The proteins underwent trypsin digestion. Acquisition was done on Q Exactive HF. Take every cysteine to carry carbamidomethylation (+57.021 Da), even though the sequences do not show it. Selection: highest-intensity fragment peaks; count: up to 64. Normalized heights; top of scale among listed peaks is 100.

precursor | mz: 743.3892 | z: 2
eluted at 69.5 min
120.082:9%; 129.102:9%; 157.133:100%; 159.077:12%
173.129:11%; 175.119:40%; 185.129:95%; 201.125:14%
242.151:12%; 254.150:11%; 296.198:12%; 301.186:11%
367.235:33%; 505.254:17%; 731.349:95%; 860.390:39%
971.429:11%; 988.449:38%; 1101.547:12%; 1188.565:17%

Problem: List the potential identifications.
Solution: AILSLQEPEAMQR
ID confidence: high

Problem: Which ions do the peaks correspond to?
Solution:
- 175.119: y1
- 505.254: y4
- 731.349: y6
- 860.390: y7
- 988.449: y8
- 1188.565: y10
- 185.129: b2
- 971.429: y8-NH3
- 367.235: b4-H2O
- 157.133: a2
- 173.129: int LS-CO
- 201.125: int LS
- 242.151: int LQ

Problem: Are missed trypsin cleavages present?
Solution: It has none.

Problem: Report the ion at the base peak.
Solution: The peak at m/z 157.133 is assigned to a2, which represents the first 2 residues (AI), charge 1+, minus CO.

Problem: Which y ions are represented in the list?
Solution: y1, y4, y6, y7, y8 and y10.